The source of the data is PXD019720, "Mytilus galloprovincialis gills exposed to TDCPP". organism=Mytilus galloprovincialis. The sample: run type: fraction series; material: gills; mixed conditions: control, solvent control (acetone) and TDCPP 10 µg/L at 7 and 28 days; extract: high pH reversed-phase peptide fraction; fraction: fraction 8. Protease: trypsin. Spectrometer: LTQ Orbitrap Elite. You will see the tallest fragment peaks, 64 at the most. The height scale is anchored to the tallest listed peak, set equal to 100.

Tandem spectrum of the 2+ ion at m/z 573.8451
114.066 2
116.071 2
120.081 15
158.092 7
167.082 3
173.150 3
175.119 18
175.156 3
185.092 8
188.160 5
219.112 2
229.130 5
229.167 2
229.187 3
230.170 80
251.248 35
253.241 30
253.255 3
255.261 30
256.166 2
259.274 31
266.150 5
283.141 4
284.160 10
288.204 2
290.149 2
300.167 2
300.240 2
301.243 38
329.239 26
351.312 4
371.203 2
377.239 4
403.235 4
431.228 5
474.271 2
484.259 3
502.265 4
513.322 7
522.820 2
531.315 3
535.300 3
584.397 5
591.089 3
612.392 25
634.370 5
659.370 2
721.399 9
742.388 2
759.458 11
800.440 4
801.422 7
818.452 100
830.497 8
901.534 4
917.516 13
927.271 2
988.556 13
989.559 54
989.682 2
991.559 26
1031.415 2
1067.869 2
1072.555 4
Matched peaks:
818.45: y8
230.17: cleaved tag
301.24: a1
329.24: b1
612.39: b4
175.12: y1
120.08: Imm-F
759.46: b5
284.16: PSV internal
721.40: y7
830.50: b6
185.09: PS internal
801.42: y8-NH3
513.32: b3
158.09: y1-NH3
431.23: PSVF internal
634.37: y6
266.15: PSV-H2O internal
229.13: y2-NH3
584.40: a4
800.44: y8-H2O
901.53: b7
502.27: PSVFA internal
167.08: PS-H2O internal
535.30: y5
300.17: y3-NH3
371.20: y4-NH3
219.11: FA internal
290.15: FAA internal
Putative peptide: [TMT6plex]-VPSVFAAAR
Probability: 0.99
Modified residues: a TMT 6/10/11-plex tag on the N-terminus; Monoisotopic mass: 1145.6760 Da; Bond coverage: 8 of 8; Observed mass: 1145.676 Da; Order taken from the database: none